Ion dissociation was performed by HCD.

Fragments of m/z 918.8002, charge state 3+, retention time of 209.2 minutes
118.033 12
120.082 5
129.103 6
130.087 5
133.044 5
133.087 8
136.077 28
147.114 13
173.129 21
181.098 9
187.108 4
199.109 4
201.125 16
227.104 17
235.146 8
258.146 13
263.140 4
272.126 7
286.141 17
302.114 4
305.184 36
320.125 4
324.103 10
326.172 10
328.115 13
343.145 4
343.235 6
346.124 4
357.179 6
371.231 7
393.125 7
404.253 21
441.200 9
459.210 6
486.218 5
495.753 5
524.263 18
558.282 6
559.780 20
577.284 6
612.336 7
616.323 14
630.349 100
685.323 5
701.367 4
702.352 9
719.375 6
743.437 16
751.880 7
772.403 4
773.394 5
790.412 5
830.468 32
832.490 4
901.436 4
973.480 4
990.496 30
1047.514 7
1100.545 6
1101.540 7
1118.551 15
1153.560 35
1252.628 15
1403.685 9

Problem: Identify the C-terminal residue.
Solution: K, lysine.

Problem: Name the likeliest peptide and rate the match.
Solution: TVGISNFAQEALGDVVYC(cam)SLPEVGTK 99%

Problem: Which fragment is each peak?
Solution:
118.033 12 unassigned
120.082 5 immonium F
129.103 6 y1-H2O
130.087 5 y1-NH3
133.044 5 immonium C(cam)
133.087 8 unassigned
136.077 28 immonium Y
147.114 13 y1
173.129 21 a2
181.098 9 unassigned
187.108 4 unassigned
199.109 4 internal-PE-CO
201.125 16 b2
227.104 17 internal-PE
235.146 8 internal-VY-CO
258.146 13 b3
263.140 4 internal-VY
272.126 7 internal-GDV
286.141 17 internal-LGD
302.114 4 unassigned
305.184 36 y3
320.125 4 unassigned
324.103 10 internal-YC(cam)
326.172 10 internal-PEV
328.115 13 unassigned
343.145 4 unassigned
343.235 6 a4
346.124 4 unassigned
357.179 6 internal-ALGD
371.231 7 b4
393.125 7 unassigned
404.253 21 y4
441.200 9 unassigned
459.210 6 unassigned
486.218 5 unassigned
495.753 5 y9++
524.263 18 unassigned
558.282 6 unassigned
559.780 20 unassigned
577.284 6 y10++
612.336 7 y6-H2O
616.323 14 unassigned
630.349 100 y6
685.323 5 unassigned
701.367 4 b7-H2O
702.352 9 b7-NH3
719.375 6 b7
743.437 16 y7
751.880 7 unassigned
772.403 4 b8-H2O
773.394 5 b8-NH3
790.412 5 b8
830.468 32 y8
832.490 4 unassigned
901.436 4 unassigned
973.480 4 y9-NH3
990.496 30 y9
1047.514 7 b10
1100.545 6 b11-H2O
1101.540 7 b11-H2O M+1
1118.551 15 b11
1153.560 35 y10
1252.628 15 y11
1403.685 9 b14

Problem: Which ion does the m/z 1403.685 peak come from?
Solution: m/z 1403.685 is due to b14, that is, the first 14 residues (TVGISNFAQEALGD), charge 1+.